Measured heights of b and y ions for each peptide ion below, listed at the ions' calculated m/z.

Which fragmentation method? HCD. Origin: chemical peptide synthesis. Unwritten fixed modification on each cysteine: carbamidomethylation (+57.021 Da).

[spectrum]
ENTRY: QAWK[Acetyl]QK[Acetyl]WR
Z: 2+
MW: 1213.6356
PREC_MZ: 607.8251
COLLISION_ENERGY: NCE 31
# m/z	Intensity	label
175.119	26	y1
200.103	12	b2
361.198	36	y2
386.182	15	b3
415.238	13	y5 2+
508.277	20	y6 2+
531.304	46	y3
659.362	100	y4
829.468	68	y5
1015.547	70	y6
1086.584	13	y7

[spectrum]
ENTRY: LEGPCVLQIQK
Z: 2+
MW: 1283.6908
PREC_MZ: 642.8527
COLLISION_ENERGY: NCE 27
# m/z	Intensity	label
147.113	16	y1
243.134	36	b2
275.171	14	y2
300.155	10	b3
388.255	16	y3
444.752	4	y7 2+
493.279	52	y8 2+
516.314	22	y4
521.789	100	y9 2+
557.239	1	b5
586.311	11	y10 2+
629.398	38	y5
656.307	6	b6
728.466	18	y6
769.391	4	b7
888.497	13	y7
897.450	6	b8
985.550	12	y8
1010.534	3	b9
1042.571	49	y9
1138.593	2	b10
1171.614	4	y10

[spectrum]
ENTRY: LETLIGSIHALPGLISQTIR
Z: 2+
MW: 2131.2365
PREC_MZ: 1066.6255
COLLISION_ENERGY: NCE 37
# m/z	Intensity	label
175.119	13	y1
243.134	28	b2
288.203	3	y2
344.182	52	b3
457.266	16	b4
517.309	4	y4
570.350	4	b5
604.341	6	y5
717.425	7	y6
887.531	8	y8
964.546	9	b9
984.584	100	y9
1035.583	11	b10
1097.668	34	y10
1148.667	4	b11
1168.705	39	y11
1305.764	47	y12
1418.848	10	y13
1505.880	6	y14
1562.901	26	y15
1675.985	5	y16

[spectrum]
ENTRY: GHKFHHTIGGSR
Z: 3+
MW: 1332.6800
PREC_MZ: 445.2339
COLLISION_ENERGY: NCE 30
# m/z	Intensity	label
195.088	100	b2
364.196	30	y7 2+
372.688	6	b6 2+
376.194	53	y4
423.212	6	b7 2+
432.725	37	y8 2+
470.251	6	b4
489.278	54	y5
506.260	17	y9 2+
570.307	46	y10 2+
590.326	70	y6
607.310	5	b5
727.385	41	y7
864.443	6	y8

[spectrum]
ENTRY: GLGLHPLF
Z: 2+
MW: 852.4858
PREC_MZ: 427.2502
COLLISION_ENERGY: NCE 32
# m/z	Intensity	label
166.086	66	y1
171.113	56	b2
228.134	11	b3
279.170	16	y2
376.223	100	y3
478.277	16	b5
513.282	24	y4
575.330	9	b6
683.388	95	y6
688.414	12	b7

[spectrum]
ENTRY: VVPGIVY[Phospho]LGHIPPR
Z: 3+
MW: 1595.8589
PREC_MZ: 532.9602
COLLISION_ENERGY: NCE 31
# m/z	Intensity	label
175.119	16	y1
199.144	15	b2
338.698	4	y6 2+
369.224	100	y3
482.309	17	y4
516.755	12	y8 2+
566.289	29	y9 2+
622.831	5	y10 2+
651.342	32	y11 2+
676.389	14	y6
699.868	28	y12 2+
789.473	4	y7
1131.571	7	y9

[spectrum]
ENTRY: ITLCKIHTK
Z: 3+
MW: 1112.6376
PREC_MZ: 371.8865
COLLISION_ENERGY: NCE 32
# m/z	Intensity	label
147.113	40	y1
215.139	44	b2
248.160	52	y2
313.703	2	y5 2+
365.220	2	b6 2+
385.219	83	y3
393.718	57	y6 2+
450.260	26	y7 2+
498.303	39	y4
500.784	19	y8 2+
616.349	10	b5
626.398	42	y5
786.429	100	y6
899.513	5	y7

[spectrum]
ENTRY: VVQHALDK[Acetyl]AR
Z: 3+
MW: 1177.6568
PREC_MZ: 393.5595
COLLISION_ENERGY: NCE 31
# m/z	Intensity	label
175.119	12	y1
199.144	5	b2
232.634	2	b4 2+
246.156	6	y2
416.262	32	y3
426.738	55	y7 2+
464.262	1	b4
490.767	1	y8 2+
531.289	39	y4
535.299	2	b5
540.301	8	y9 2+
644.373	54	y5
715.410	100	y6
852.469	39	y7

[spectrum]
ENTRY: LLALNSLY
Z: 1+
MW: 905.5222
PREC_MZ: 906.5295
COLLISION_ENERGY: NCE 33
# m/z	Intensity	label
182.081	3	y1
227.175	57	b2
295.165	10	y2
298.213	100	b3
382.197	2	y3
411.297	13	b4
496.240	2	y4
525.340	6	b5
609.324	1	y5
612.372	16	b6
725.456	2	b7

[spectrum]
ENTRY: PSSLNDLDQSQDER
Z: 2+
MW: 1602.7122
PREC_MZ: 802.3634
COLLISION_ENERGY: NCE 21
# m/z	Intensity	label
175.119	16	y1
185.092	18	b2
272.124	18	b3
304.162	99	y2
385.208	31	b4
419.188	23	y3
499.251	26	b5
547.247	13	y4
610.263	4	y10 2+
614.278	56	b6
634.279	47	y5
710.321	52	y12 2+
727.362	25	b7
753.837	19	y13 2+
762.338	81	y6
842.389	73	b8
877.365	100	y7
970.448	14	b9
990.449	67	y8
1057.480	6	b10
1105.476	41	y9
1219.519	52	y10
1300.565	55	b12
1332.603	17	y11
1419.635	14	y12

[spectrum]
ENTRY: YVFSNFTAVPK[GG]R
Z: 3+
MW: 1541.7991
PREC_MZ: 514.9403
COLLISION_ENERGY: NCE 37
# m/z	Intensity	label
175.119	14	y1
257.658	9	y3 2+
263.139	12	b2
410.207	3	b3
417.257	2	y2
514.310	100	y3
611.282	2	b5
613.378	17	y4
684.415	33	y5
758.351	2	b6
785.463	19	y6
932.531	5	y7
1046.574	2	y8
1133.606	1	y9

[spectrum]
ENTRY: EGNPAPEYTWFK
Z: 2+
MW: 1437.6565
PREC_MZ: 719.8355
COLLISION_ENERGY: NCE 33
# m/z	Intensity	label
147.113	20	y1
187.071	10	b2
294.181	16	y2
301.114	23	b3
398.167	5	b4
469.204	6	b5
480.261	17	y3
485.737	35	y7 2+
521.256	5	y8 2+
569.782	8	y9 2+
581.308	15	y4
744.372	16	y5
873.414	5	y6
970.467	100	y7
1041.504	14	y8
1138.557	32	y9

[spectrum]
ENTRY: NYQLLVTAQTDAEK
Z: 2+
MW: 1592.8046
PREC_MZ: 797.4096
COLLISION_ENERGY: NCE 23
# m/z	Intensity	label
147.113	12	y1
278.114	12	b2
406.172	50	b3
519.256	50	b4
563.267	12	y5
632.340	38	b5
658.856	19	y12 2+
691.326	12	y6
731.409	38	b6
740.388	6	y13 2+
762.363	38	y7
832.456	12	b7
863.411	100	y8
962.479	75	y9
1075.563	75	y10
1188.647	38	y11
1316.706	19	y12

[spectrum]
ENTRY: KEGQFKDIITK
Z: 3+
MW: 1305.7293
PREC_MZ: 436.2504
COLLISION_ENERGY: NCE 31
# m/z	Intensity	label
147.113	97	y1
248.160	100	y2
258.145	8	b2
315.166	5	b3
359.229	5	y6 2+
361.245	32	y3
417.211	21	b7 2+
432.763	8	y7 2+
473.753	29	b8 2+
474.329	24	y4
496.792	5	y8 2+
525.303	45	y9 2+
530.295	8	b9 2+
580.819	47	b10 2+
589.356	63	y5
589.824	74	y10 2+
717.451	18	y6
718.388	8	b6
833.415	8	b7
864.519	11	y7
946.499	8	b8